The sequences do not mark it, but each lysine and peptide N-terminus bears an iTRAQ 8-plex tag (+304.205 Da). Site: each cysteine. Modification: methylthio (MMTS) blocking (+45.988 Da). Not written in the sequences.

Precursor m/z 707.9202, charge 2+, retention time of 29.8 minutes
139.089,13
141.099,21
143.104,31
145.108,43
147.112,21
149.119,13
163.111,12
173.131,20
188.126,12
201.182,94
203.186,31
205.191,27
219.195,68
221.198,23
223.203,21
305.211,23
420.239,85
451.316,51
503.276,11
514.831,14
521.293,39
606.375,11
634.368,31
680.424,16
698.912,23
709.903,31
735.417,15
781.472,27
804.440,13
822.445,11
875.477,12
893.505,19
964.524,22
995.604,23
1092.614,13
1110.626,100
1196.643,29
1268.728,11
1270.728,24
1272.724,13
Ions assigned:
  451.316 y1
  680.424 y4
  781.472 y5
  995.604 y7
  420.239 b1
  521.293 b2
  634.368 b3
  735.417 b4
  822.445 b5
  964.524 b7
  503.276 b2-18
  804.440 b5-18
  875.477 b6-18
  606.375 a3
  698.912 prec-18^2
  305.211 tag ion
Potential peptides:
1. DTITSAAK	secure
Modified residues: only the fixed ones; Molecular formula: C47[13C]14H107N15[15N]2O20; Calculated monoisotopic mass: 1413.8289 Da; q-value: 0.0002; Measured neutral mass: 1413.826 Da

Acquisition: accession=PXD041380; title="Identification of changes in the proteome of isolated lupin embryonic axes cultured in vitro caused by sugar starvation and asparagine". Species listed for the study: Lupinus albus and Lupinus mutabilis. Sample conditions: material: embryonic axes; time: 96 h in vitro culture; medium: Heller medium. The peptides come from proteins digested with trypsin. Source instrument: Q Exactive.